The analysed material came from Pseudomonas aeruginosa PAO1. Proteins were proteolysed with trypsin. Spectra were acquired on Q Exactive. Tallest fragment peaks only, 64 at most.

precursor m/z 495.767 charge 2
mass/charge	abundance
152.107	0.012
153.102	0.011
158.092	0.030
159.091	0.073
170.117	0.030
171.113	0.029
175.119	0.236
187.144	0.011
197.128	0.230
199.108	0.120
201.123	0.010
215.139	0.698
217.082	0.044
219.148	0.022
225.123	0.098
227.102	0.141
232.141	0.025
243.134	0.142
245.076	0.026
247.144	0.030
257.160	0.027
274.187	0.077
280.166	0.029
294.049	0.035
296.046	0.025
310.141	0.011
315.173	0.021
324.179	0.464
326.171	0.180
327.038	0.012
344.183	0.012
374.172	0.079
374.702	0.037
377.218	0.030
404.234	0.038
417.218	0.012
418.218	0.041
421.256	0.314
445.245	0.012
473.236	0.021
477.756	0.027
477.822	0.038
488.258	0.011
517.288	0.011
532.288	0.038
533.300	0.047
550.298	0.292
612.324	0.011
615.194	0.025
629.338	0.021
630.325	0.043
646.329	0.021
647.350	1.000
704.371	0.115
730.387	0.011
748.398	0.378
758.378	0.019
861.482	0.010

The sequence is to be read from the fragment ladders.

For precursor m/z 495.767 and charge 2+: neutral mass 989.519 Da.

y ladder, starting at 19.018 for water plus a proton, read from the C-terminus:
y1 175.119: +156.101 = R
y2 274.187: +99.068 = V
y3 421.256: +147.069 = F
y4 550.298: +129.042 = E
y5 647.350: +97.052 = P
y6 748.398: +101.048 = T
y7 861.482: +113.084 = L/I
From the final y ion to the full peptide (MH+): 129.04 = E

Stepping through the b ions from the N-terminus, beginning from a proton (1.007):
b2 243.134: +242.127 = tentatively E + L/I, or K + N, order unknown
b3 344.183: +101.049 = T

The matching peptide is EITPEFVR; 989.518 Da is its calculated mass. Caveat: nothing in these steps tells L from I.

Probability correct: 0.99
Marked peaks: 158.092 y1-17; 171.113 int. TP-28; 175.119 y1; 199.108 int. TP; 215.139 a2; 219.148 int. FV-28; 225.123 b2-18; 227.102 int. PE; 243.134 b2; 247.144 int. FV; 257.160 y2-17; 274.187 y2; 315.173 y5-18^2; 324.179 y5^2; 326.171 b3-18; 344.183 b3; 374.172 int. PEF; 374.702 y6^2; 421.256 y3; 473.236 int. PEFV; 532.288 y4-18; 550.298 y4; 629.338 y5-18; 630.325 y5-17; 647.350 y5; 730.387 y6-18; 748.398 y6; 861.482 y7